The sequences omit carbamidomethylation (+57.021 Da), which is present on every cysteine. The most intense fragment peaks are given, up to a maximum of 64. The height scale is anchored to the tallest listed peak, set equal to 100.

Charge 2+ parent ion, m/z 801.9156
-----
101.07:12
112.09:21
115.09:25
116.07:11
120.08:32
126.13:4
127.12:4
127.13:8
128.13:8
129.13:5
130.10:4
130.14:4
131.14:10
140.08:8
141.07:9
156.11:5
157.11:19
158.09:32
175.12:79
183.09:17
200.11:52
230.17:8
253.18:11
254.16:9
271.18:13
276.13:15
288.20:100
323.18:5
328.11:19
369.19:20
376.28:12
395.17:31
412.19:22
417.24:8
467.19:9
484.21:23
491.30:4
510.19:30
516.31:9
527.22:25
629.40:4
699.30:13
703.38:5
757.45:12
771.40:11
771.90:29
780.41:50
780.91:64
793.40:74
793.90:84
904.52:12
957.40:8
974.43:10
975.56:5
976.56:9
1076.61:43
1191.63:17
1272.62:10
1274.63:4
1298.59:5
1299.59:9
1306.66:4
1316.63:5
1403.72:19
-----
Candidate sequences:
1. (carb)-RPDDTAFQIVELR (firm, 99%)
Mods: carbamylation on the N-terminus; Elemental formula: C69H111N21O23; Calculated mass: 1601.8162 Da; Precursor mass error: +0.3 ppm; Matched intensity: 66%; Cleavages seen: 12 of 12; Species: Homo sapiens
Matched peaks: 101.07 (immonium Q), 112.09 (immonium R-NH3), 120.08 (immonium F), 157.11 (y1-H2O), 158.09 (y1-NH3), 175.12 (y1), 200.11 (b1), 271.18 (y2-NH3), 276.13 (int. FQ), 288.20 (y2), 328.11 (int. PDD), 395.17 (b3-NH3), 412.19 (b3), 417.24 (y3), 510.19 (b4-NH3), 516.31 (y4), 527.22 (b4), 629.40 (y5), 699.30 (b6), 757.45 (y6), 793.40 (precursor-NH3 2+), 793.90 (precursor-NH3 2+ iso1), 904.52 (y7), 957.40 (b8-NH3), 974.43 (b8), 975.56 (y8), 1076.61 (y9), 1191.63 (y10), 1298.59 (b11-NH3), 1306.66 (y11), 1403.72 (y12)

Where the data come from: Species of origin: Homo sapiens. Recorded for this sample: strain: U1810; material: lung cancer cell line cells; time: 32 h after transfection; method: TMT-10plex, HiRIEF, Q Exactive. The protein sample was treated with trypsin for digestion. For these spectra the fragmentation method was HCD.